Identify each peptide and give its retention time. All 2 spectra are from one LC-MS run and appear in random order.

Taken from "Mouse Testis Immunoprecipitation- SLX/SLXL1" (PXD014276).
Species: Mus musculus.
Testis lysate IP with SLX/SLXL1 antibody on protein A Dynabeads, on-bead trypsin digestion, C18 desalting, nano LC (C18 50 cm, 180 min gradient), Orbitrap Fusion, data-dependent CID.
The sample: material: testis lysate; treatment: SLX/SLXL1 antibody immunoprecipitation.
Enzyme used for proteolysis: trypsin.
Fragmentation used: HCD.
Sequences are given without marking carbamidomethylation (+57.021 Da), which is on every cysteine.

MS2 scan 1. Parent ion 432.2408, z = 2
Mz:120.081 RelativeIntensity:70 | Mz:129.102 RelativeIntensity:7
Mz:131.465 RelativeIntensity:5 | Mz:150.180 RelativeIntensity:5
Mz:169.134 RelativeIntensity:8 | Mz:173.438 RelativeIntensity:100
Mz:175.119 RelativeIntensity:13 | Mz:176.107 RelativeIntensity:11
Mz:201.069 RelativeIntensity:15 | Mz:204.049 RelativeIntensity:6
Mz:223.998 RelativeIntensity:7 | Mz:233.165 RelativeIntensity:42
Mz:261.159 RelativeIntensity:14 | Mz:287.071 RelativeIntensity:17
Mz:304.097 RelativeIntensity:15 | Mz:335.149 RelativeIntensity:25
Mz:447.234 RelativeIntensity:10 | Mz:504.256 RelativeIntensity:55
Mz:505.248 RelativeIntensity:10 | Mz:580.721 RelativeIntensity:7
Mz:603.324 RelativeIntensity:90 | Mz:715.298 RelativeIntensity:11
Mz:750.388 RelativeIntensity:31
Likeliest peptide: IFVGSQGR
P(correct): 99%
Other candidates: none
Fragment annotation:
  175.119 y1
  447.234 y4
  504.256 y5
  603.324 y6
  750.388 y7
  261.159 b2
  233.165 a2
  120.081 imm(F)
Eluted at 44.0 min

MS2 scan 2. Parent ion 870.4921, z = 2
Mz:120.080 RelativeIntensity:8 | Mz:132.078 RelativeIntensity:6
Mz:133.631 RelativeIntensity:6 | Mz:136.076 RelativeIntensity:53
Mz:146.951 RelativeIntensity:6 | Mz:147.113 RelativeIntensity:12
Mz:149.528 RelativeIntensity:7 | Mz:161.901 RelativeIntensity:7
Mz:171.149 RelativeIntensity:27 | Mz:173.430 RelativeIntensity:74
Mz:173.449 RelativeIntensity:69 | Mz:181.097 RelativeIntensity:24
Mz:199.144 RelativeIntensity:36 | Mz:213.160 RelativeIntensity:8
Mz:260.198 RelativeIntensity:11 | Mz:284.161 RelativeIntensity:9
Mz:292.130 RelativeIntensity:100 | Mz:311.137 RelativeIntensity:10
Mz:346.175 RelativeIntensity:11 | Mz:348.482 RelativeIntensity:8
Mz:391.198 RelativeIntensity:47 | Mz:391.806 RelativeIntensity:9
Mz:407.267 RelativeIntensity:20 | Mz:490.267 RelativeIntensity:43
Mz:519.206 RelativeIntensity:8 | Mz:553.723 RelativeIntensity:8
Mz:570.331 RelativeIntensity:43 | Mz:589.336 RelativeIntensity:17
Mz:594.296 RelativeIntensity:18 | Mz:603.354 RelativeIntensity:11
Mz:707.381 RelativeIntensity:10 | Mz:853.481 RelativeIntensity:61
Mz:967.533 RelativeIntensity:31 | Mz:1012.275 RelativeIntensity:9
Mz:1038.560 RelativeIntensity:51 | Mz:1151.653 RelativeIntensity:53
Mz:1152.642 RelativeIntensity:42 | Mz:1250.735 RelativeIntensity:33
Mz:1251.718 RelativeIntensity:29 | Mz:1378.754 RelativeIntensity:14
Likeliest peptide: VVYQVLANPSVYFIK
P(correct): 99%
Other candidates: none
Fragment annotation:
  147.113 y1
  260.198 y2
  407.267 y3
  570.331 y4
  853.481 y7
  967.533 y8
  1038.560 y9
  1151.653 y10
  1250.735 y11
  1378.754 y12
  199.144 b2
  490.267 b4
  589.336 b5
  1152.642 b11-H2O
  171.149 a2
  213.160 VL internal
  284.161 PSV internal
  292.130 YQ internal
  391.198 VYQ internal
  594.296 PSVYF internal
  707.381 PSVYFI internal
  120.080 imm(F)
  136.076 imm(Y)
Eluted at 132.6 min